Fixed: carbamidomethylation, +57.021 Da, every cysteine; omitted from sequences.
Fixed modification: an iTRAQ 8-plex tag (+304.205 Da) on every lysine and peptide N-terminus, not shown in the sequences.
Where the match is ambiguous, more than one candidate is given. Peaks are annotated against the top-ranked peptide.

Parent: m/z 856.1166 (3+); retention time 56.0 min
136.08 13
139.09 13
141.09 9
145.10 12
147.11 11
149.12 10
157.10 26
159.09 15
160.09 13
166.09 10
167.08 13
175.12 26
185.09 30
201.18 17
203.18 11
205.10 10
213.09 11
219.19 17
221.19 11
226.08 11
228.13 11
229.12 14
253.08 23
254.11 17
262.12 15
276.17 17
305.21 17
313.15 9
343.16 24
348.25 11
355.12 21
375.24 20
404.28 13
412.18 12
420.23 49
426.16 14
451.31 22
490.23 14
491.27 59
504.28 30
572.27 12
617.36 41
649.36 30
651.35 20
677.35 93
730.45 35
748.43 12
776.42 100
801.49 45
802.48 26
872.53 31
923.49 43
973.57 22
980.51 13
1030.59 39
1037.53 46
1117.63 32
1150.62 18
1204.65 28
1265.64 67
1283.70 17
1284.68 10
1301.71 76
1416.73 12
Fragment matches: 175.12 is y1 +R; 276.17 is y2 +T; 375.24 is y3 +V; 504.28 is y4 +E; 617.36 is y5 +L; 730.45 is y6 +L; 801.49 is y7 +A; 872.53 is y8 +A; 973.57 is y9 +T; 1030.59 is y10 +G; 1117.63 is y11 +S; 1204.65 is y12 +S; 1301.71 is y13 +P; 651.35 is y13++; 1416.73 is y14 +D; 420.23 is b1 +D; 491.27 is b2 +A; 677.35 is b3 +W; 776.42 is b4 +V; 923.49 is b5 +F; 980.51 is b6 +G; 1037.53 is b7 +G; 1150.62 is b8 +L; 1265.64 is b9 +D; 1283.70 is y13-H2O; 1284.68 is y13-NH3; 649.36 is a3; 748.43 is a4; 157.10 is int PS-CO; 167.08 is int PS-H2O; 185.09 is int PS; 205.10 is int FG; 213.09 is int DP; 228.13 is int GGL; 229.12 is int LD; 262.12 is int FGG; 343.16 is int GGLD; 159.09 is W immonium
Proposed peptides: {"DAWVFGGLDPSSGTAALLEVTR": "confident"}
PTMs: only the fixed ones
Molecular formula: C108[13C]7H180N29[15N]O36
Theoretical neutral mass: 2565.3382 Da
Precursor error: -4.0 ppm
Share of listed intensity explained: 76%
Backbone bonds with an ion: 21 of 21
Taxon: Penaeus vannamei
Observed mass: 2565.328 Da

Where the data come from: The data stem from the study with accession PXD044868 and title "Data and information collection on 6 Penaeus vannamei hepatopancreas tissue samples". Sample from Penaeus vannamei. Sample conditions: material: hepatopancreas; treatment: white spot syndrome virus infection; time: 12 h post infection. Proteins were subjected to digestion with trypsin. Instrument for these spectra: Q Exactive HF.